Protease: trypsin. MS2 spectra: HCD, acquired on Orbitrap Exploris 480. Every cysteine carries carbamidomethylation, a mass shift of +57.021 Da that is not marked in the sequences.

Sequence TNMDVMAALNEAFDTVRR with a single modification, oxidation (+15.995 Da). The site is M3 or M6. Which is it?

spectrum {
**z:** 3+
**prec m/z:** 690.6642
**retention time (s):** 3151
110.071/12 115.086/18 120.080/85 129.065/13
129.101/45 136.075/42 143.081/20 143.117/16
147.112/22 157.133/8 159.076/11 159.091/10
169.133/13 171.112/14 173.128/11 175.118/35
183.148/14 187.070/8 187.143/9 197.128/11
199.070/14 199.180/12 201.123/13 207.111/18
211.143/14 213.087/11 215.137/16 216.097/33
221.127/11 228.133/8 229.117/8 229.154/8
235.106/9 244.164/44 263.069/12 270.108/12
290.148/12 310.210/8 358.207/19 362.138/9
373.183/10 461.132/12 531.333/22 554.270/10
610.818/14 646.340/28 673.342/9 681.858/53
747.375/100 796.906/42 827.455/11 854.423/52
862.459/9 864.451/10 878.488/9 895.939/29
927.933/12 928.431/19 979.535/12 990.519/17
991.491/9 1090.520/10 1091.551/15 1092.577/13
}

The site is M3, and the peptide is written TNM(+15.99)DVMAALNEAFDTVRR. Judged by y13++ at 747.375, y14++ at 796.906 and y15++ at 854.423, the fit is to M3 and not to M6.

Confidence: 0.99
Fragment matches: {"115.09": "internal-AA-CO", "120.08": "imm. F", "143.08": "internal-AA", "173.13": "internal-TV-CO", "175.12": "y1", "199.07": "b2-NH3", "201.12": "internal-TV", "216.10": "b2", "228.13": "internal-LN", "263.07": "internal-M(+15.99)D", "362.14": "internal-M(+15.99)DV", "461.13": "b4-NH3", "531.33": "y4", "610.82": "y10++", "646.34": "y11++", "673.34": "y12-NH3++", "681.86": "y12++", "747.38": "y13++", "796.91": "y14++", "854.42": "y15++", "895.94": "y16-CH4SO++", "927.93": "y16++", "928.43": "y16++ M+1", "1090.52": "y9-NH3"}